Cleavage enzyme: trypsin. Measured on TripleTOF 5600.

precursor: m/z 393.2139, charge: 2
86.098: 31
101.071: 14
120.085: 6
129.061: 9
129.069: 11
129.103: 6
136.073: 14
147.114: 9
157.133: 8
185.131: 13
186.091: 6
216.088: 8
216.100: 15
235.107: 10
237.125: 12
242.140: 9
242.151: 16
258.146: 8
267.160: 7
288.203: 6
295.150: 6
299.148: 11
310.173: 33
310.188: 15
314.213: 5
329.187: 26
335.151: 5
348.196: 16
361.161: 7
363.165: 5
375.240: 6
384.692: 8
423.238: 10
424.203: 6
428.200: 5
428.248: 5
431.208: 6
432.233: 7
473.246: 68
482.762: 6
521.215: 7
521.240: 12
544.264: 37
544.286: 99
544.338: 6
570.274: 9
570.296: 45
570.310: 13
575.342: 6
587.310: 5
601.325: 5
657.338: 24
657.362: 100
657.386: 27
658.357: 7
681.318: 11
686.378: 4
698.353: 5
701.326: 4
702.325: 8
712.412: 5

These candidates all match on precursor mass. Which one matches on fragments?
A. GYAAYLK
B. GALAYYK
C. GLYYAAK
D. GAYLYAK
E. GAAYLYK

Best fit: B
b and y ions matched to peaks: 2 for A, 7 for B, 1 for C, 3 for D and 5 for E.

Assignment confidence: fairly high
Ions assigned:
imm. L/I 86.098
a2 101.071
b2 129.069
y1-H2O 129.103
imm. Y 136.073
y1 147.114
int AL-CO 157.133
int AL 185.131
b3 242.151
y2 310.173
y5++ 329.187
int LAY 348.196
y3 473.246
y4 544.286
y5 657.362